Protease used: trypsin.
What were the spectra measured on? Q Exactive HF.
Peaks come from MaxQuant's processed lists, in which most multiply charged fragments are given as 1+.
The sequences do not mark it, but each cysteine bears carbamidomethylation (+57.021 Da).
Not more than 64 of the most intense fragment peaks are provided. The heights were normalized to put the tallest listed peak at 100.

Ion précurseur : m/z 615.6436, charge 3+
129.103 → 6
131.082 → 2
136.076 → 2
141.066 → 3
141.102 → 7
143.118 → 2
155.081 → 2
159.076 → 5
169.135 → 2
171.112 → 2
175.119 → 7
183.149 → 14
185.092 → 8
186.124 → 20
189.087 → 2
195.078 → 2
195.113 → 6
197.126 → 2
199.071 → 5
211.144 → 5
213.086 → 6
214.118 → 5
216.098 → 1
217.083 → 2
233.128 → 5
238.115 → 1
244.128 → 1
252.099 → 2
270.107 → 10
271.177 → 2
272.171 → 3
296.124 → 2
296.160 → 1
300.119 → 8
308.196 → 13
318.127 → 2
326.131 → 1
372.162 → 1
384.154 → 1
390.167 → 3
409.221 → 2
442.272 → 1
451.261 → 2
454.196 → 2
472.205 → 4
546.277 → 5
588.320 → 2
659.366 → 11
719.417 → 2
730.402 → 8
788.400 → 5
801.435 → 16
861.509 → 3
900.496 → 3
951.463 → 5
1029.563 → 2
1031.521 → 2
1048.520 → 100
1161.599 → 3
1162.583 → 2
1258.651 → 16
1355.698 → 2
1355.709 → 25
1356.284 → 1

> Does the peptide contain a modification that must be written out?
No, none.

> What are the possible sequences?
ASETTPPIPYELHYAR
Estimated confidence: very strong, 99%

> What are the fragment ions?
131.082 a2 | 136.076 immonium Y | 141.066 b2-H2O | 159.076 b2 | 175.119 y1 | 183.149 internal-PI-CO | 189.087 internal-SE-CO | 195.113 internal-PP | 199.071 internal-SE-H2O | 211.144 internal-PI | 217.083 internal-SE | 270.107 b3-H2O | 296.160 internal-TPP | 300.119 internal-SET-H2O | 308.196 internal-PPI | 318.127 internal-SET | 390.167 internal-PYE | 409.221 y3 | 472.205 b5-H2O | 546.277 y4 | 659.366 y5 | 788.400 y6 | 951.463 y7 | 1048.520 y8 | 1161.599 y9 | 1258.651 y10 | 1355.709 y11

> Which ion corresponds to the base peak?
m/z 1048.520 represents y8, namely the last 8 residues (PYELHYAR), charge 1+.

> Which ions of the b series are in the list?
b2.

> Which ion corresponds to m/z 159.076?
The ion b2 gives the peak at m/z 159.076; it corresponds to the first 2 residues (AS), charge 1+.